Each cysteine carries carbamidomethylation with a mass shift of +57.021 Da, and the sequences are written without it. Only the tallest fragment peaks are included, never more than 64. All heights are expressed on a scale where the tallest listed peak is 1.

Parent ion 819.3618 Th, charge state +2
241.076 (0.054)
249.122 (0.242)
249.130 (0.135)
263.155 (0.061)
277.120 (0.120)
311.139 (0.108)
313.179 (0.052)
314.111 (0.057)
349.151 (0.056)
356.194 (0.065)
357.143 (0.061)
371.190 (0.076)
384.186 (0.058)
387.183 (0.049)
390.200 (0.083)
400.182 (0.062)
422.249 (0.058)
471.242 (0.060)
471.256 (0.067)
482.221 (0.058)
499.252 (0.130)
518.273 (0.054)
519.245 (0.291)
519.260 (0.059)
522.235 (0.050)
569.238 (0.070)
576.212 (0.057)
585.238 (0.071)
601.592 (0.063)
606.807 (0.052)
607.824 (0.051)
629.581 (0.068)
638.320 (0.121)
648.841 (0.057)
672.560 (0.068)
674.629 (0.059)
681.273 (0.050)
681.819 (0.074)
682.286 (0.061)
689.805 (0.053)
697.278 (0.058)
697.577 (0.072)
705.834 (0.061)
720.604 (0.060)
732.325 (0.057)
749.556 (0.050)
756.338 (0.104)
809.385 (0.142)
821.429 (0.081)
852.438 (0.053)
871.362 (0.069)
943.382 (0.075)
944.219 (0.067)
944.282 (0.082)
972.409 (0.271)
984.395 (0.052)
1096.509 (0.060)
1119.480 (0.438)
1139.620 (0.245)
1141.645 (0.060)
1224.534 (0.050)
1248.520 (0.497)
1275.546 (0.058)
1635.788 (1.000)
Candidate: M[+31.9898]LLEFTDTSYEEK - strong
Modified residues: dioxidation on M1
Chemical formula: C71H108N14O28S
Precursor mass error: -5.4 ppm
Share of listed intensity explained: 31%
Species: Bos taurus
Precursor neutral mass: 1636.709 Da
Stretches of unproven order: M1-L2, T8-K13
Peak labels:
m/z 249.122: a2
m/z 277.120: b2
m/z 387.183: y3-H2O
m/z 390.200: b3
m/z 519.245: b4
m/z 756.338: y6
m/z 871.362: y7
m/z 972.409: y8
m/z 1119.480: y9
m/z 1248.520: y10

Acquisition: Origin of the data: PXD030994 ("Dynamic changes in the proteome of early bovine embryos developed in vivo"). Derived from Bos taurus. Sample conditions: strain: Holstein (donor dams); material: pooled embryos; setting: developed in vivo; time: 8-12 cell stage. The peptides come from proteins digested with trypsin. These spectra were measured on timsTOF Pro.